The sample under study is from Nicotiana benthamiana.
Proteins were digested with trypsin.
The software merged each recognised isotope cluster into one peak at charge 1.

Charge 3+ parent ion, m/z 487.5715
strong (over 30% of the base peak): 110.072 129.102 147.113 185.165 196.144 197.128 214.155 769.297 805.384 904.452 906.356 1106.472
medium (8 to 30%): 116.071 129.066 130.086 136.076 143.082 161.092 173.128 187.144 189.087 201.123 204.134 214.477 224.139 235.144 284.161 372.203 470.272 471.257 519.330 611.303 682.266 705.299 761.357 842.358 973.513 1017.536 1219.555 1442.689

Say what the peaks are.
y1 (147.113), y2 (204.134), y6 (682.266), y7 (769.297), y8 (906.356), y10 (1106.472), y11 (1219.555), y1-H2O (129.102), y1-NH3 (130.086), y7-CH4SO (705.299), y8-CH4SO (842.358), b2-H2O (224.139), a2 (214.155), imm(H) (110.072)

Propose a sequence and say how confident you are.
* QILSLHSGC[+57.0215]NM[+15.9949]GK (99%)

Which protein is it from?
phosphoenolpyruvate carboxykinase (ATP) (LOC104235885, A0A1U7XED9, Nicotiana sylvestris), residues 339 to 351; it is shared, with other genes numbering 3.

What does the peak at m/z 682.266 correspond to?
Ion y6 is the peak at m/z 682.266: the last 6 residues (GCNMGK), charge 1+.